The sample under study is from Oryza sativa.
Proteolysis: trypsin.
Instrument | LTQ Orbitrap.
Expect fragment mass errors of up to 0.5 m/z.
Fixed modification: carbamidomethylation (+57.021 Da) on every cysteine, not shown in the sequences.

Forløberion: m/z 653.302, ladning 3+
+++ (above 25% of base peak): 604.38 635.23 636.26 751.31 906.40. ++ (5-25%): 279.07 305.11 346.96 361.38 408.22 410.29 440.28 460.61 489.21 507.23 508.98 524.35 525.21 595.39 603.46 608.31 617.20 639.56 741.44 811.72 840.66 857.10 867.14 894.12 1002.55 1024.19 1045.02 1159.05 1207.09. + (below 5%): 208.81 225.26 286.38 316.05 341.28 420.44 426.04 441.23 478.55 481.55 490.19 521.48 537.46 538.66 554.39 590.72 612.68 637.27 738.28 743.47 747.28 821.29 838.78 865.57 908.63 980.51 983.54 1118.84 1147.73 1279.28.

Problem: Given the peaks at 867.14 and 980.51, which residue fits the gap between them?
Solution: It works out to 113.37, which fits leucine or isoleucine (L/I) (residue mass 113.08).

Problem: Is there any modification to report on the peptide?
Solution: No reportable modification.

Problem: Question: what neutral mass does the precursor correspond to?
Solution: By the relation M = (m/z − 1.00728) × 3, M is 1956.884 Da.

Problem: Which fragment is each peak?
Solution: 524.35 [y4], 751.31 [y6 +VQ], 639.56 [y11^2], 747.28 [y13^2 +ES], 840.66 [y15^2 +GE], 279.07 [b2 +DY], 867.14 [b8], 980.51 [b9 +L], 604.38 [b11^2 +NI], 906.40 [b16^2], 635.23 [y5-17]

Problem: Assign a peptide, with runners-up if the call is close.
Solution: DYGEESEGLNIVQDYVK
Match confidence: 99%

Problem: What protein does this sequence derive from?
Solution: 40S ribosomal protein S12 (Os07g0150200, Q0D8L0), residues 153 to 169; number of other genes with the same peptide: 1.

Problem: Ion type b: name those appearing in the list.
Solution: b2, b8, b9, b11 and b16.

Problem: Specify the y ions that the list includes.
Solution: y4, y6, y11, y13 and y15.

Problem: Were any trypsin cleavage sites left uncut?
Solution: None were missed.